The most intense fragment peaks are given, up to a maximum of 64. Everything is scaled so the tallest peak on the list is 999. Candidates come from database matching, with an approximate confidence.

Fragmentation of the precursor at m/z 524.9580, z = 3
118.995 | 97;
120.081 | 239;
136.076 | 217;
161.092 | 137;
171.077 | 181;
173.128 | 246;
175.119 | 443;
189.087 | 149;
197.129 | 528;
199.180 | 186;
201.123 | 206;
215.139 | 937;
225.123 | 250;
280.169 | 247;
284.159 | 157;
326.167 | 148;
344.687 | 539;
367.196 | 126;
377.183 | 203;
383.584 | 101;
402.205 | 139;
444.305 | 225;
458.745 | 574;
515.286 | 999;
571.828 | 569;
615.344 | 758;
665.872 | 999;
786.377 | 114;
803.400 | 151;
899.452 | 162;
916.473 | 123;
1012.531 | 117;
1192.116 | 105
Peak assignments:
- y1, 175.119
- y3, 444.305
- y4^2, 280.169
- y5^2, 344.687
- y6, 803.400
- y6^2, 402.205
- y7, 916.473
- y7^2, 458.745
- y8^2, 515.286
- y9^2, 571.828
- y10^2, 615.344
- y11^2, 665.872
- y6-NH3, 786.377
- y7-NH3, 899.452
- y8-NH3, 1012.531
- b2-H2O, 225.123
- b3-H2O, 326.167
- a2, 215.139
- internal TS-CO, 161.092
- internal TS-H2O, 171.077
- internal SL-CO, 173.128
- internal TS, 189.087
- internal SL, 201.123
Leading candidate: ELTSLILDEDRLR
Est. probability: 99%
Could also be: nothing close
Chemical formula: C67H117N19O24
Calculated monoisotopic mass: 1571.8519 Da
Intensity explained: 81%
Bonds covered: 10 of 12
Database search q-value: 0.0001
Protein match: ENTH domain-containing protein (ASPBRDRAFT_122255, A0A1L9UNY9)
Taxon: Aspergillus brasiliensis
Neutral mass: 1571.852 Da
Residues the ladder does not order: E1-L2, R11-L12

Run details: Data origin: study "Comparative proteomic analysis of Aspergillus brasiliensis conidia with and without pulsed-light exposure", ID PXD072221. The biological material was derived from Aspergillus brasiliensis CBS 101740. Sample conditions: strain: CBS 101740; material: conidia; treatment: pulsed light; dose: 1.24 J/cm2. Cleaved with trypsin. Which instrument? Q Exactive HF.